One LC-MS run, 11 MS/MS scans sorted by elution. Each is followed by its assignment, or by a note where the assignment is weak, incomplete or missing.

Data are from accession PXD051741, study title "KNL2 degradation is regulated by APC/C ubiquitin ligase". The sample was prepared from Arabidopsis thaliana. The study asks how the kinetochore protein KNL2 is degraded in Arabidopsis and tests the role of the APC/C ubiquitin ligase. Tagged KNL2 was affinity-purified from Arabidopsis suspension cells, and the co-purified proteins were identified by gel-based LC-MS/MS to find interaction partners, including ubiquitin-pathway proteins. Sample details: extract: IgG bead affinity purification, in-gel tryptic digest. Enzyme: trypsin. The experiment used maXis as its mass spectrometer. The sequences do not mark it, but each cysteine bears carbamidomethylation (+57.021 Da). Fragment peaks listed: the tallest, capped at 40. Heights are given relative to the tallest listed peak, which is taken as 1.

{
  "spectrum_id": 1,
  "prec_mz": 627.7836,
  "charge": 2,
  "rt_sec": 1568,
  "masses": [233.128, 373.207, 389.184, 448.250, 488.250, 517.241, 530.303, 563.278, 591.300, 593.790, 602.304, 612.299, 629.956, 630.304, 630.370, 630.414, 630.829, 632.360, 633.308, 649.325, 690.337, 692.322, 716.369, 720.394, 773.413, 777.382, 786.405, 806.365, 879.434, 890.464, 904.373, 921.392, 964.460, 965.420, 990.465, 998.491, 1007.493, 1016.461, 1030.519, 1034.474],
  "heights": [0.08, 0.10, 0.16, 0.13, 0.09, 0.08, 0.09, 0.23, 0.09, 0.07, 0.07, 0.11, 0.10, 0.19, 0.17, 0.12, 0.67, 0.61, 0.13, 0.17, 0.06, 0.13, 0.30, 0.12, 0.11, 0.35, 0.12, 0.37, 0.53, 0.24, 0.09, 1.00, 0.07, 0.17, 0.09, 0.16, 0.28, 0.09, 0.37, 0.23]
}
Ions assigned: y4 448.25, y5 563.28, y6 692.32, y7 806.37, y8 921.39, y9 1034.47, y9-H2O 1016.46
Ranking:
1. GYIDNEDSSVR	99%

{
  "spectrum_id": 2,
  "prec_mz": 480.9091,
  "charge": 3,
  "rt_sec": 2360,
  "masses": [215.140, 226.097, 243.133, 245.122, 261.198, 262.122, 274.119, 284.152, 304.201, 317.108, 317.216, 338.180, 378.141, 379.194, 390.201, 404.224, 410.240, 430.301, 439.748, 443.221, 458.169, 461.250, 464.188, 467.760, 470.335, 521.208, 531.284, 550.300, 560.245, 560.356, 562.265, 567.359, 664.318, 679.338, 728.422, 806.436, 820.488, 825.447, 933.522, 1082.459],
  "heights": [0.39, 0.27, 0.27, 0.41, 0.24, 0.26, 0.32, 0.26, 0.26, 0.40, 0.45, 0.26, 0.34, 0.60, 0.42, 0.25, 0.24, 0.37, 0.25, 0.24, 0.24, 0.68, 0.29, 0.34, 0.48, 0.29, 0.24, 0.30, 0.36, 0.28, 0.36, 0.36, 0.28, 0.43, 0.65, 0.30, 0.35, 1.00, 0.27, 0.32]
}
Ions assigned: y3 317.22, y4 430.30, y5 567.36, y7 825.45, y11^2 664.32, y7-H2O^2 404.22
Ranking:
1. LSNDWEEHLAVK	90%

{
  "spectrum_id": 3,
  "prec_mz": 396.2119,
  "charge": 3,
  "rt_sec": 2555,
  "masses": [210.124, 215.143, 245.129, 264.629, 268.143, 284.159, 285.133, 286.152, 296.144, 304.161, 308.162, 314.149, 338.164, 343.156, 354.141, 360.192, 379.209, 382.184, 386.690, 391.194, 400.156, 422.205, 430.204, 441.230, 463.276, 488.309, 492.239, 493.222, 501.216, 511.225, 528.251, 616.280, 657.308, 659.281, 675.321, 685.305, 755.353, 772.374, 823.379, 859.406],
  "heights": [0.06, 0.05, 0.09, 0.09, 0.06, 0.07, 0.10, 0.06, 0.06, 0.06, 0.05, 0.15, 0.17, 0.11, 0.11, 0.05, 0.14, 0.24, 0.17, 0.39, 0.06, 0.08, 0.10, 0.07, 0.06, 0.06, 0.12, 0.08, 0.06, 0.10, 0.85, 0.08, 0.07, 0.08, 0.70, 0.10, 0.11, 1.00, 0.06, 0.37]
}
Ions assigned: y2 304.16, y3 391.19, y4 528.25, y4^2 264.63, y5 675.32, y5^2 338.16, y6 772.37, y6^2 386.69, y7 859.41, y7^2 430.20, y2-H2O 286.15, y4-NH3 511.23, y5-H2O 657.31, y6-NH3 755.35, internal-PF 245.13, internal-FH 285.13, internal-HSE 354.14, internal-PFH 382.18
Ranking:
1. LTLSPFHSER	99%

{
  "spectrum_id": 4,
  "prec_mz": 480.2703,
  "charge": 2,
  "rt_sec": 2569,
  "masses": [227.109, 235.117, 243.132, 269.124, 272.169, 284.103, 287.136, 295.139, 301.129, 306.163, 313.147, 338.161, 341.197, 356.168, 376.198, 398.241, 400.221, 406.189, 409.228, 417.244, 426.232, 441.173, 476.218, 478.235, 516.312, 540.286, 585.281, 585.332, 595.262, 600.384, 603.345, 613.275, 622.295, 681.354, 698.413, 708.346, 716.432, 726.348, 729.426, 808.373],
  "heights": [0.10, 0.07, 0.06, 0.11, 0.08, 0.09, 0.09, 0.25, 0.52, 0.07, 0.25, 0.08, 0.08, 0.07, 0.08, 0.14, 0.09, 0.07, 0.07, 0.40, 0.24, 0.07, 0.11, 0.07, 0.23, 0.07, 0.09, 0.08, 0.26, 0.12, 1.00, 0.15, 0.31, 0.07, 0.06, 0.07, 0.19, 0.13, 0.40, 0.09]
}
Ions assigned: y2 272.17, y5 600.38, y6 729.43
Ranking:
1. MVESLKPR	65%
2. something else	35%

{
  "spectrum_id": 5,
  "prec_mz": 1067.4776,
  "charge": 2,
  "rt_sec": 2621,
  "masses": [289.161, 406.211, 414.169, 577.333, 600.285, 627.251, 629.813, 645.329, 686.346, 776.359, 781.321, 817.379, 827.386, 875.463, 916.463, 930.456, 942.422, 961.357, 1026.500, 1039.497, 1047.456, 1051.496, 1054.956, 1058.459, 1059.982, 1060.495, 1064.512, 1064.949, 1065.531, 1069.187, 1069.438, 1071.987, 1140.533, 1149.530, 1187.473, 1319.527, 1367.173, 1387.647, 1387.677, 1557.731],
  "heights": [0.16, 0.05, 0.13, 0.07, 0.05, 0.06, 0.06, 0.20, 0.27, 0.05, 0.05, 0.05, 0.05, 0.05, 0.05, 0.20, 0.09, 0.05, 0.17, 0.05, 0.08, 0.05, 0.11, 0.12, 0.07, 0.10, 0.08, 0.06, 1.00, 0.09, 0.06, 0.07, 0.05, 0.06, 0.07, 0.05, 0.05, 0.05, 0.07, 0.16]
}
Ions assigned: y2 289.16, y5 645.33, y8 930.46, y14 1557.73, y16^2 942.42, b3 414.17, b11 1319.53, b10-NH3 1187.47, prec-H2O^2 1058.46
Ranking:
1. SYYYGNENNVDGLNELNR	90%

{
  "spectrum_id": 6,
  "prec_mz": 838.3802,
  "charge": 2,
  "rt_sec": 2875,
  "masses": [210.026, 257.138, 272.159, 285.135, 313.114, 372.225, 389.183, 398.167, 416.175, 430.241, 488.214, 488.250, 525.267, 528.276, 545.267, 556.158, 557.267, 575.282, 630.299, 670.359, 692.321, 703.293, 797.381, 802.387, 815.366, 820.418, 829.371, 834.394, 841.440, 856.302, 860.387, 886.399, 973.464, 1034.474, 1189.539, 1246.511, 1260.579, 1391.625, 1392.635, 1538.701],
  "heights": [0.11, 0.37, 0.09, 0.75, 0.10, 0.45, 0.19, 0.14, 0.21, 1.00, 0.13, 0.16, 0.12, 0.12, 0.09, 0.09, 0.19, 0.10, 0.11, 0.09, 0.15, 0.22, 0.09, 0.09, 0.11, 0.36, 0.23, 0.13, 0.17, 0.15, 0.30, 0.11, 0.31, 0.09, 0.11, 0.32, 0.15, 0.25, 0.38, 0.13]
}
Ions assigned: y4 430.24, y5 545.27, y7 860.39, y8 973.46, y10 1189.54, y11 1260.58, y12 1391.63, y13 1538.70, b2 285.14, b3 416.18, b6 703.29, b10 1246.51, b3-H2O 398.17, a2 257.14, prec-H2O^2 829.37, y12 13C 1392.64
Ranking:
1. HFMATDIEWDPTGR	99%

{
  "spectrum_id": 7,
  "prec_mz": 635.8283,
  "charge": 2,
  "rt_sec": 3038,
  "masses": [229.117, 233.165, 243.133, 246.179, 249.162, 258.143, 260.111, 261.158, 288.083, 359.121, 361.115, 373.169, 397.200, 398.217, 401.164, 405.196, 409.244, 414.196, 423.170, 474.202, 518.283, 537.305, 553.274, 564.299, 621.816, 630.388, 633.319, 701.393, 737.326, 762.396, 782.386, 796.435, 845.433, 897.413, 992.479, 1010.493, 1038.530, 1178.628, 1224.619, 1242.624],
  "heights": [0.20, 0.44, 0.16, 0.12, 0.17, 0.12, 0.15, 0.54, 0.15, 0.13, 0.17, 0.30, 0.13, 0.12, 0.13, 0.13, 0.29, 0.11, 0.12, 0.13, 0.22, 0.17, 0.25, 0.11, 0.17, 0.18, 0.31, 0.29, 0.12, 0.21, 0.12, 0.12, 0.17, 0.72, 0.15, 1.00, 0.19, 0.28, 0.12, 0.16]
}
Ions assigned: y2 246.18, y3 409.24, y4 537.31, y6 782.39, y7 897.41, y8 1010.49, b2 261.16, y8-H2O 992.48, a2 233.17, internal-LD 229.12, internal-DNM 361.12, internal-MQY 423.17, internal-LDNM 474.20
Ranking:
1. LFLDNMQYVK	99%

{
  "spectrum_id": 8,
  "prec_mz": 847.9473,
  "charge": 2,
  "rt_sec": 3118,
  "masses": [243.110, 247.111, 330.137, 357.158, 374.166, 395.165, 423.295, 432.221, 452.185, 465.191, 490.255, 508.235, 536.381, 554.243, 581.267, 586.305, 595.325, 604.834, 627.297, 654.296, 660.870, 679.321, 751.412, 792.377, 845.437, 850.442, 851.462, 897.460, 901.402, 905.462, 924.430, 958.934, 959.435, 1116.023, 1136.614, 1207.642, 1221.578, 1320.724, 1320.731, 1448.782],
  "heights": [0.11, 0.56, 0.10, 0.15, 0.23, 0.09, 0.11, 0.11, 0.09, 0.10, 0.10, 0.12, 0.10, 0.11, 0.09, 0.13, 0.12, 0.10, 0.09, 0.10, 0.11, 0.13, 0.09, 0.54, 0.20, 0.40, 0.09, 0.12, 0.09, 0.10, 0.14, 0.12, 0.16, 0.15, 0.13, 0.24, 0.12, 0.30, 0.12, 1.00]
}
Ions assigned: y2 247.11, b6 595.33, b8 751.41, b12 1136.61, b13 1207.64, b14 1320.72, b14^2 660.87, b15 1448.78, y3-H2O 357.16
Ranking:
1. SHLGSLGVTGNLALQPM	90%

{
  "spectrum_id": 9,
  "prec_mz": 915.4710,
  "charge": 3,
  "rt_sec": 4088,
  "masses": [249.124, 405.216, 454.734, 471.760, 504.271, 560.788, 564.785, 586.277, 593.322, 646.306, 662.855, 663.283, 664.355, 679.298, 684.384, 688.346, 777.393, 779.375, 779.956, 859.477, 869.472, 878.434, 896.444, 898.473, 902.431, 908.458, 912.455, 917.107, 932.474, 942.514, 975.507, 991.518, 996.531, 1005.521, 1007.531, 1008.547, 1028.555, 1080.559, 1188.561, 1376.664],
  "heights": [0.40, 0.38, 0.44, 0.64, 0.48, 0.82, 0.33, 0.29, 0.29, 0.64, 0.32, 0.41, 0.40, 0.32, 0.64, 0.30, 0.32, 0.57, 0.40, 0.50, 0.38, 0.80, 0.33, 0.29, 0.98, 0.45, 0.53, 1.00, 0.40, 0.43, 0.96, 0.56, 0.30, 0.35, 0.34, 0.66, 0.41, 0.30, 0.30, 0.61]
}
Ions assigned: y5 504.27, y9 942.51, y9^2 471.76, y13^2 684.38, b4 405.22, b13 1376.66
Ranking:
1. GVFTPAPSPYDMLPIQSPELVGSVNK selected as M+1	40%
2. something else	60%

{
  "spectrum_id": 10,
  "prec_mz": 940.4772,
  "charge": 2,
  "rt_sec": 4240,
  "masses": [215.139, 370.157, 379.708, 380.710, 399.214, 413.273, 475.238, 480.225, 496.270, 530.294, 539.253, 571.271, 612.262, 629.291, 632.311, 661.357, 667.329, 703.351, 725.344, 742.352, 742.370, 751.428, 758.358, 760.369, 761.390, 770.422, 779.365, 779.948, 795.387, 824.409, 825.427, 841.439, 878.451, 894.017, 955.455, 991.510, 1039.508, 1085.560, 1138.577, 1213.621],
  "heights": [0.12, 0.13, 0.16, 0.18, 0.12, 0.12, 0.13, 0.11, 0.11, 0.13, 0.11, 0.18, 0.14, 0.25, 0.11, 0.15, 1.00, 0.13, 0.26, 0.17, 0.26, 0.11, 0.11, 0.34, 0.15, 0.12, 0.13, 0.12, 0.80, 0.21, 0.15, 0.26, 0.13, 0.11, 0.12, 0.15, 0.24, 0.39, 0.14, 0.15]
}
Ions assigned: y3 370.16, y6 667.33, y7 795.39, y9 1039.51, y10 1138.58, b6 629.29, b7 742.37, b8 841.44, b10 1085.56, b11 1213.62, b6-NH3 612.26, b7-NH3 725.34, b8-NH3 824.41, b9-NH3 955.46, internal-LT 215.14
Ranking:
1. ENISNAIVMIQPSLTSY	80%
2. NEISNAIVMIQPSLTSY	10%

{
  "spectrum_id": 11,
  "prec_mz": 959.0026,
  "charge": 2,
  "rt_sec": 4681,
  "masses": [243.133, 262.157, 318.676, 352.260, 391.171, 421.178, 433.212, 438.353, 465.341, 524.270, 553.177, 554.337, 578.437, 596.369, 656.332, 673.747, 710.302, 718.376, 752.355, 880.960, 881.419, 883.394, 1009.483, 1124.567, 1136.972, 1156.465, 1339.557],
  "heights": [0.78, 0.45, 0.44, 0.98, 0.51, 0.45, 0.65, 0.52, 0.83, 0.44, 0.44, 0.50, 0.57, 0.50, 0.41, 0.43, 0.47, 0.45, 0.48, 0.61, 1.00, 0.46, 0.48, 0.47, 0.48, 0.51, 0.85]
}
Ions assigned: y3 433.21, y6 752.36, y12 1339.56, b3 352.26, b4 465.34, b5 578.44
Ranking:
1. [Delta:H(2)C(2)]-LLVIIESDQGAFTAEER	40%
2. something else	60%